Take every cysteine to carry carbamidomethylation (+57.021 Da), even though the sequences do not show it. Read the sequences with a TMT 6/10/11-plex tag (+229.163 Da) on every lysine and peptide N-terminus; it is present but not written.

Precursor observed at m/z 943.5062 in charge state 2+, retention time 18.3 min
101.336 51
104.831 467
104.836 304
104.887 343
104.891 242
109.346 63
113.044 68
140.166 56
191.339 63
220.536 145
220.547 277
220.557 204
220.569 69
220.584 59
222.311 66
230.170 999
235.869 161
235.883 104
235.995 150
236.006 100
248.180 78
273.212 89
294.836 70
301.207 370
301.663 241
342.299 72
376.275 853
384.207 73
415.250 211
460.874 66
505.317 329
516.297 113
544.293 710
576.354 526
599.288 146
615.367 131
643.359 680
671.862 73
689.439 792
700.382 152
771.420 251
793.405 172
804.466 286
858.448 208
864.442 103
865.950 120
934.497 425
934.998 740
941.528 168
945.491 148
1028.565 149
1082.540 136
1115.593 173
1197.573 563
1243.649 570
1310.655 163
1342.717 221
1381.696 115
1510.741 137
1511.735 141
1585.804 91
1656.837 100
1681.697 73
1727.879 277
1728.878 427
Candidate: ANEVGASSHDIAEK
Conf.: 99%
Competing matches: nothing close
PTMs: only the fixed ones; Formula: C74[13C]8H134N20[15N]2O28; Mass error: +1.7 ppm; Explained intensity: 70%; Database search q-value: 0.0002; Taxon: Oceanidesulfovibrio marinus
Ion assignments: 230.170 cleaved tag, 273.212 a1, 301.207 b1, 376.275 y1, 415.250 b2, 505.317 y2, 516.297 a3, 544.293 b3, 576.354 y3, 599.288 b10²⁺, 615.367 a4, 643.359 b4, 671.862 y11²⁺, 689.439 y4, 700.382 b5, 771.420 b6, 793.405 y13²⁺, 804.466 y5, 858.448 b7, 934.497 precursor-H2O²⁺, 934.998 precursor-NH3²⁺, 941.528 y6, 945.491 b8, 1028.565 y7, 1082.540 b9, 1115.593 y8, 1197.573 b10, 1243.649 y10, 1310.655 b11, 1342.717 y11, 1381.696 b12, 1510.741 b13, 1511.735 b13 isotope, 1585.804 y13

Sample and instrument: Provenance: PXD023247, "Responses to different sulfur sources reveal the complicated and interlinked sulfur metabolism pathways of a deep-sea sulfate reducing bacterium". Taxonomy: Oceanidesulfovibrio marinus. Conditions of this sample: run type: fraction series; strain: CS1; material: cells. Proteolysis: trypsin. Fragmentation by HCD; spectra measured on Q Exactive Plus.